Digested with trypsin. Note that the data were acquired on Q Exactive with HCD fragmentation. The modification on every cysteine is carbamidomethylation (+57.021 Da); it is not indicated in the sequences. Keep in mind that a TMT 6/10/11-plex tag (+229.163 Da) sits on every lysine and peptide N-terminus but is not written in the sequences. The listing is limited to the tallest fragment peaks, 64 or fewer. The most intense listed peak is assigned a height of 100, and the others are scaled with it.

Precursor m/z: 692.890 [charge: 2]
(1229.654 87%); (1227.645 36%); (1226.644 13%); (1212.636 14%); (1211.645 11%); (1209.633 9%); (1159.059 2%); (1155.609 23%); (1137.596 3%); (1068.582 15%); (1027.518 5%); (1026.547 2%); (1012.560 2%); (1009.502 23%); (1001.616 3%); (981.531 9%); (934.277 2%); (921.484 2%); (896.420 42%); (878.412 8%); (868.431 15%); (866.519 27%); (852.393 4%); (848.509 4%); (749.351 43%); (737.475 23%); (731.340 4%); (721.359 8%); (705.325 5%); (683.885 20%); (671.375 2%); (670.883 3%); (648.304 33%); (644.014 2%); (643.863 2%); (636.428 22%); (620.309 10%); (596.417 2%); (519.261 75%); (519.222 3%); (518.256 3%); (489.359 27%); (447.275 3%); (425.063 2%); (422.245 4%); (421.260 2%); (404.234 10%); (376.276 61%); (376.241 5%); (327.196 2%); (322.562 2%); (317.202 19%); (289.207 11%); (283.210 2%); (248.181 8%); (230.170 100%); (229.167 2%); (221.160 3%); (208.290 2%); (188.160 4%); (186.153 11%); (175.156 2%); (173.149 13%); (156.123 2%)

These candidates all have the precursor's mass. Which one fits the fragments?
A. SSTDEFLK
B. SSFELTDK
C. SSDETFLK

SSDETFLK, candidate C.

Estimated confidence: 0.99
Annotated peaks: 230.17 is tag ion, 289.21 is a1, 317.20 is b1, 376.24 is a2, 376.28 is y1, 404.23 is b2, 489.36 is y2, 519.26 is b3, 620.31 is a4, 636.43 is y3, 648.30 is b4, 683.89 is p-18^2, 721.36 is a5, 731.34 is b5-18, 737.48 is y4, 749.35 is b5, 848.51 is y5-18, 866.52 is y5, 868.43 is a6, 878.41 is b6-18, 896.42 is b6, 1009.50 is b7, 1068.58 is y7